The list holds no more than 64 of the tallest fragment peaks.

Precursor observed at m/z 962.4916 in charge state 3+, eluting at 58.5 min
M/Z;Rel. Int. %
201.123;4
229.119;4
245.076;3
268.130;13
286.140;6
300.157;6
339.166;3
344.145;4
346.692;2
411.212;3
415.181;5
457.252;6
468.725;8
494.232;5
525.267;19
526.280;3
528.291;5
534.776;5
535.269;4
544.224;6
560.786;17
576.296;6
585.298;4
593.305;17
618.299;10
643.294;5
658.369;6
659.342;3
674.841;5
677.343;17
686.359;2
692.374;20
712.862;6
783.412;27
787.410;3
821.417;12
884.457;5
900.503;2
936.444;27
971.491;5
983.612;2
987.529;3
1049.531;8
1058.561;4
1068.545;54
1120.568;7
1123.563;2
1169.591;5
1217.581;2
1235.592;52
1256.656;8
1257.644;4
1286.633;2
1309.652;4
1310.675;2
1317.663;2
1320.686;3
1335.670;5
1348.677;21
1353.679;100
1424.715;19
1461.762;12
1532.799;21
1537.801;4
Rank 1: HGADIVVEDLADLLAPSTPSTPSAAGRGPA (99%)
Monoisotopic mass: 2884.4567 Da
Intensity explained: 90%
Cleavages seen: 20 of 29
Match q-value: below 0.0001
Protein: Beta-phosphoglucomutase (pgcM, Q0RBC9)
Precursor neutral mass: 2884.453 Da
Identified fragments: 201.123 internal-DI-CO, 229.119 internal-DI, 245.076 internal-ED, 268.130 internal-PST-H2O, 286.140 internal-PST, 300.157 internal-ADI, 344.145 internal-VED, 346.692 b7++, 411.212 b8++, 415.181 internal-DLAD, 457.252 y5, 468.725 b9++, 494.232 b5, 525.267 b10++, 528.291 y6, 534.776 y12++, 560.786 b11++, 576.296 y13-H2O++, 585.298 y13++, 593.305 b6, 618.299 b12++, 674.841 b13++, 677.343 y15++, 686.359 y8, 692.374 b7, 712.862 y16++, 783.412 y9, 821.417 b8, 884.457 y10, 936.444 b9, 971.491 y11, 1049.531 b10, 1068.545 y12, 1120.568 b11, 1169.591 y13, 1217.581 b12-H2O, 1235.592 b12, 1310.675 y27++, 1320.686 a13, 1335.670 y15-H2O, 1348.677 b13, 1353.679 y15, 1424.715 y16, 1461.762 b14, 1532.799 b15, 1537.801 y17

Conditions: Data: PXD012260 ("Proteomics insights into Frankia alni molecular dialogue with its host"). Taxon: Frankia alni ACN14a. Proteins briefly run into SDS-PAGE, excised as a single band, trypsin-digested; peptides analysed by nanoLC-MS/MS on a Q Exactive HF. The sample: strain: ACN14a. Digestion enzyme: trypsin.